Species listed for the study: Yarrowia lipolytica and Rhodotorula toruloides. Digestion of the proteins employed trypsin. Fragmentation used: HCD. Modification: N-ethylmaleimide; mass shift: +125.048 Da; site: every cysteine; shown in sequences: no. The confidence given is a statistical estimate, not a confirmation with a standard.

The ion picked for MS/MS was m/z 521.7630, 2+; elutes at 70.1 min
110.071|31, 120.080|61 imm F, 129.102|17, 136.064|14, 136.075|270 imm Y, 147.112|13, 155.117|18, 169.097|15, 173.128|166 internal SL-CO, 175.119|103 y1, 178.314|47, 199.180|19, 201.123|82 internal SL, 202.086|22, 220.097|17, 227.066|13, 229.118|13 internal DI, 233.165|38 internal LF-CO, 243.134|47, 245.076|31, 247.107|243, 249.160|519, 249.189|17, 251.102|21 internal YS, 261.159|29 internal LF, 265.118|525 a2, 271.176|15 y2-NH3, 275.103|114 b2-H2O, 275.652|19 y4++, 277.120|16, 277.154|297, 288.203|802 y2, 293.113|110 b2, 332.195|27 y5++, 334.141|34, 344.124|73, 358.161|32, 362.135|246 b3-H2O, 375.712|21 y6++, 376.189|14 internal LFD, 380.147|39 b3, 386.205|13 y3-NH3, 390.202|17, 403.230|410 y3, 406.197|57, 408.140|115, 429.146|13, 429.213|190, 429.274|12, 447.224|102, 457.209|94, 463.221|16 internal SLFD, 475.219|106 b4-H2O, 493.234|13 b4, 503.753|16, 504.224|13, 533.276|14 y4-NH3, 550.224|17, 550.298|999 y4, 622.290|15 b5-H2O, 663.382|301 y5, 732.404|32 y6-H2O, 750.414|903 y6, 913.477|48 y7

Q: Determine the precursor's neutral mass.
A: It is 1041.511 Da, since (m/z − 1.00728) × 2 gives that value.

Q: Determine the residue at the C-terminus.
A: R, arginine.

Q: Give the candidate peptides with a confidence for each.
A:
* EYSLFDIR: 0.99